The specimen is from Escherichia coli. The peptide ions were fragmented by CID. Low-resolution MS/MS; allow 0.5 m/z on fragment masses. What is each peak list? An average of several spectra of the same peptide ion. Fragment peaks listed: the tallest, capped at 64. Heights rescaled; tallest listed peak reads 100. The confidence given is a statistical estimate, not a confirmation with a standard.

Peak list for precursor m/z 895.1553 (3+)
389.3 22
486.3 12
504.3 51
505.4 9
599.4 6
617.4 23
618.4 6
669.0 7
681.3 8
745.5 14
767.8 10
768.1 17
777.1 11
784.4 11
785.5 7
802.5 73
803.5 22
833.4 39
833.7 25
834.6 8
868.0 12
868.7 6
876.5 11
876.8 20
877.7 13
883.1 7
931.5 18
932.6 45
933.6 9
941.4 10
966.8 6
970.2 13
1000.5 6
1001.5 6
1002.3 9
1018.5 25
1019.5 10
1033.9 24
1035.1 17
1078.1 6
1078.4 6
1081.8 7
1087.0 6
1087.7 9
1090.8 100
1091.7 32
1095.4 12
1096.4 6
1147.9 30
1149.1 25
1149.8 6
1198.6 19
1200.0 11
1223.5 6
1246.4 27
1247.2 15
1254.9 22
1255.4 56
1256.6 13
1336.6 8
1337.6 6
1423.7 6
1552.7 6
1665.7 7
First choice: AILAAAGIAEDVKISELSEGQIDTLR
Confidence: 99%
Competing matches: none in contention
Protein: Small ribosomal subunit protein uS13 (rpsM, P0A7S9) | Location: 32-57
Marked peaks:
* 389.3 = y3
* 486.3 = y4-H2O
* 504.3 = y4
* 505.4 = y4 iso1
* 599.4 = y5-H2O
* 617.4 = y5
* 618.4 = y5 iso1
* 669.0 = b14^2
* 745.5 = y6
* 768.1 = b16-H2O^2
* 777.1 = b16^2
* 784.4 = y7-H2O
* 802.5 = y7
* 803.5 = y7 iso1
* 833.4 = b17^2
* 868.0 = b18-H2O^2
* 931.5 = y8
* 932.6 = b19-H2O^2
* 941.4 = b19^2
* 966.8 = y17^2
* 970.2 = b20^2
* 1000.5 = y9-H2O
* 1002.3 = y18^2
* 1018.5 = y9
* 1019.5 = y9 iso1
* 1033.9 = b21^2
* 1078.1 = y20-H2O^2
* 1081.8 = b22-H2O^2
* 1087.0 = y20^2
* 1090.8 = b22^2
* 1147.9 = b23^2
* 1198.6 = b24^2
* 1246.4 = b25-H2O^2
* 1255.4 = b25^2
* 1423.7 = b15